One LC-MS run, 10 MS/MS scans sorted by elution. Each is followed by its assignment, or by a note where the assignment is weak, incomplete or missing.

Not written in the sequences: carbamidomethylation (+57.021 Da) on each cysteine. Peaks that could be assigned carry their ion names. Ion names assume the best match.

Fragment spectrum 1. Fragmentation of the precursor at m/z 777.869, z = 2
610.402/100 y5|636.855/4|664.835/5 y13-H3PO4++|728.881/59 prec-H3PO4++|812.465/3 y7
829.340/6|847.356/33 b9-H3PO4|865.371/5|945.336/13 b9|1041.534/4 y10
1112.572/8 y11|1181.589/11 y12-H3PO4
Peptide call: KFS(+79.97)AGGDSDPPLKR - probable, 90%
Monoisotopic mass: 1553.7239 Da | Source protein: Zinc finger CCCH domain-containing protein 11A (ZC3H11A, O75152) | Species: Homo sapiens

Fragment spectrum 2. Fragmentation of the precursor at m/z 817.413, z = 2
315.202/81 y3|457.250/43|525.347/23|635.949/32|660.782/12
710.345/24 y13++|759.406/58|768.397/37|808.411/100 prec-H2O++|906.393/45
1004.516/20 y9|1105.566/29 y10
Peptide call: TLNAETPKSS(+79.97)PLPAK - favoured, 70%; alternatively TLNAETPKS(+79.97)SPLPAK - outside chance, 20%
Source protein: 7SK snRNA methylphosphate capping enzyme (MEPCE, Q7L2J0) | Species: Homo sapiens

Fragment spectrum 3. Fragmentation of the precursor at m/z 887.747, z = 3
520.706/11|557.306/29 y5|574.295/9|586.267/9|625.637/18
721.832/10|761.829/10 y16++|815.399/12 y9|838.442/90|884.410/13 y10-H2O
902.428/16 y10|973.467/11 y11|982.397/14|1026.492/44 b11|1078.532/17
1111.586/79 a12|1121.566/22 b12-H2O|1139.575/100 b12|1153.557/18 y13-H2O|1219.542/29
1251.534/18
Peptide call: ATASPRPSSGNIPSS(+79.97)PTASGGGSPTSPR - outside chance, 25%; alternatively ATASPRPSSGNIPSSPT(+79.97)ASGGGSPTSPR - outside chance, 20%; alternatively ATASPRPSSGNIPSSPTAS(+79.97)GGGSPTSPR - outside chance, 10%; alternatively none of these - uncertain, 45%

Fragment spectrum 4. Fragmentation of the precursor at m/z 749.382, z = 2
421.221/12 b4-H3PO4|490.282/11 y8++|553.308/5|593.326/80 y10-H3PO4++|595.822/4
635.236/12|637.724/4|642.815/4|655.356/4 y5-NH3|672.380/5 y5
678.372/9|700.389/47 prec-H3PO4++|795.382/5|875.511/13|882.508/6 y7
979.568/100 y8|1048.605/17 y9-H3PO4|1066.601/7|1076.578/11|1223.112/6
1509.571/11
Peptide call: TLHS(+79.97)PPLQLQQR - probable, 85%; alternatively none of these - outside chance, 15%
Monoisotopic mass: 1496.7501 Da | Source protein: Inositol hexakisphosphate and diphosphoinositol-pentakisphosphate kinase 1 (PPIP5K1, Q6PFW1) | Species: Homo sapiens

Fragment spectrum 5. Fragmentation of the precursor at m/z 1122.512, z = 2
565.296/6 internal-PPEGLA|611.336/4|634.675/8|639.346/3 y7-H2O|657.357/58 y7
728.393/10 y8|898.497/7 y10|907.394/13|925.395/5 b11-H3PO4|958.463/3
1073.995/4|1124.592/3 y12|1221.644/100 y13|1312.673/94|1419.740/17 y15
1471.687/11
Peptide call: SQGGGDGVS(+79.97)PTPPEGLAPGVEAGK - favoured, 75%; alternatively S(+79.97)QGGGDGVSPTPPEGLAPGVEAGK - outside chance, 15%
Source protein: Active breakpoint cluster region-related protein (ABR, Q12979) | Species: Homo sapiens

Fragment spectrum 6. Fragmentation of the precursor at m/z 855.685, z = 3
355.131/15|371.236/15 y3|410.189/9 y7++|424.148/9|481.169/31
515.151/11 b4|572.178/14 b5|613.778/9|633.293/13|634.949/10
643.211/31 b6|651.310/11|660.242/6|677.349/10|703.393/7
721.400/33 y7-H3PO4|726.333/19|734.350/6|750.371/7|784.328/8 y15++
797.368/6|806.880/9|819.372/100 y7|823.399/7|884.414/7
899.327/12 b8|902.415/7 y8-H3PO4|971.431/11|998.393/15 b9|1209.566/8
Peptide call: (-17.03)-QENCGAQQVPAGPGTST(+79.97)PPSS(+79.97)PVR - uncertain, 55%; alternatively (-17.03)-QENCGAQQVPAGPGTST(+79.97)PPS(+79.97)SPVR - outside chance, 10%; alternatively (-17.03)-QENCGAQQVPAGPGT(+79.97)STPPSS(+79.97)PVR - outside chance, 10%; alternatively (-17.03)-QENCGAQQVPAGPGTS(+79.97)TPPSS(+79.97)PVR - outside chance, 10%; alternatively none of these - outside chance, 15%
Source protein: tRNA-dihydrouridine(47) synthase [NAD(P)(+)]-like (DUS3L, Q96G46) | Species: Homo sapiens

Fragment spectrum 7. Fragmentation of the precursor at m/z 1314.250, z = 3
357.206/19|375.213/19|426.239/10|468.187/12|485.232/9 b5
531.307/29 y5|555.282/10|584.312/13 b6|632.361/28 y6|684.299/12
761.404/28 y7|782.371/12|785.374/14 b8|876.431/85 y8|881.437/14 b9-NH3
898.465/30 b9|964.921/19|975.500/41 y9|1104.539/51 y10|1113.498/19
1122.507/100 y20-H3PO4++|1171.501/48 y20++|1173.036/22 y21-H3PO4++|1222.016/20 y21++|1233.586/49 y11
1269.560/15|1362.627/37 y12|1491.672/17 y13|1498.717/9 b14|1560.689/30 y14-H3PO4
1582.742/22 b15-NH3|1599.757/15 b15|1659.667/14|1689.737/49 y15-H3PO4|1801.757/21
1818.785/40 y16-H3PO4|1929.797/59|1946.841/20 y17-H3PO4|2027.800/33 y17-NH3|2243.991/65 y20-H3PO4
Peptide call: VQGEAVSNIQENTQTPTVQEES(+79.97)EEEEVDETGVEVK - secure, 99%
Monoisotopic mass: 3939.7270 Da | Source protein: Nascent polypeptide-associated complex subunit alpha (NACA, Q13765) | Species: Homo sapiens

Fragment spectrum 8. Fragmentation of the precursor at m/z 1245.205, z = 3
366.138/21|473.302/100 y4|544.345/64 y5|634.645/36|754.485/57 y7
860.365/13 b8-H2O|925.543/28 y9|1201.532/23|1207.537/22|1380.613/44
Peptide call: YMAENPTAGVVQEEEEDNLEYDS(+79.97)DGNPIAPTKK - outside chance, 35%; alternatively YMAENPT(+79.97)AGVVQEEEEDNLEYDSDGNPIAPTKK - outside chance, 15%; alternatively YMAENPTAGVVQEEEEDNLEY(+79.97)DSDGNPIAPTKK - outside chance, 5%; alternatively none of these - uncertain, 45%

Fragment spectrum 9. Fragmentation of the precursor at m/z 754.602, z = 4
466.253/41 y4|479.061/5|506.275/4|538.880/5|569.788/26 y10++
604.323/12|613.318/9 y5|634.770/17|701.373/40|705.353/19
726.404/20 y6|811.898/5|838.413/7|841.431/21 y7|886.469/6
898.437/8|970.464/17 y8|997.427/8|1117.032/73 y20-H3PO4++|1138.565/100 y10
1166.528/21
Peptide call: GSALGDLAPSRPPSFS(+79.97)PCPAEDLFPGHR - uncertain, 60%; alternatively GSALGDLAPS(+79.97)RPPSFSPCPAEDLFPGHR - outside chance, 15%; alternatively GSALGDLAPSRPPS(+79.97)FSPCPAEDLFPGHR - outside chance, 15%
Source protein: Leucine-rich repeat and calponin homology domain-containing protein 4 (LRCH4, O75427) | Species: Homo sapiens

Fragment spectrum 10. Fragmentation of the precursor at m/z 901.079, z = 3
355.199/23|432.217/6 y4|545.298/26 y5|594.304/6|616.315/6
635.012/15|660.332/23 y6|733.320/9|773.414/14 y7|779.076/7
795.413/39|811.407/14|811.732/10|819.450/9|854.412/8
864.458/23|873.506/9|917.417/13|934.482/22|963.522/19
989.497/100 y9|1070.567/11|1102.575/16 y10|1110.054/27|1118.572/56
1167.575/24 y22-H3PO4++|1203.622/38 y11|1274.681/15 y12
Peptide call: DGPPS(+79.97)ALGSRES(+79.97)LATLSELDLGAER - outside chance, 35%; alternatively DGPPS(+79.97)ALGS(+79.97)RESLATLSELDLGAER - outside chance, 30%; alternatively DGPPSALGS(+79.97)RES(+79.97)LATLSELDLGAER - outside chance, 20%
Source protein: RAS protein activator like-3 (RASAL3, Q86YV0) | Species: Homo sapiens

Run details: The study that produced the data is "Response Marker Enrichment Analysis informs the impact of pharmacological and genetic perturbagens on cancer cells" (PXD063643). Sample origin: Homo sapiens. This study builds and validates an enrichment method, Response Marker Enrichment Analysis, for inferring the effects of drugs on cancer cells from proteomics data. In this phosphoproteomics set, three acute myeloid leukaemia cell lines (P31/FUJ, MV4-11, HL-60) were treated with cytarabine for 2, 6 or 24 hours or left as controls, in triplicate, to build compound activity marker signatures. The sample: strain: MV4-11; material: acute myeloid leukaemia cell line cells; health: acute myeloid leukaemia; treatment: cytarabine; dose: 2 µM; time: 6 h; extract: phosphopeptide enrichment (TiO2). Protease for the digest: trypsin. Mass spectrometer used: Q Exactive.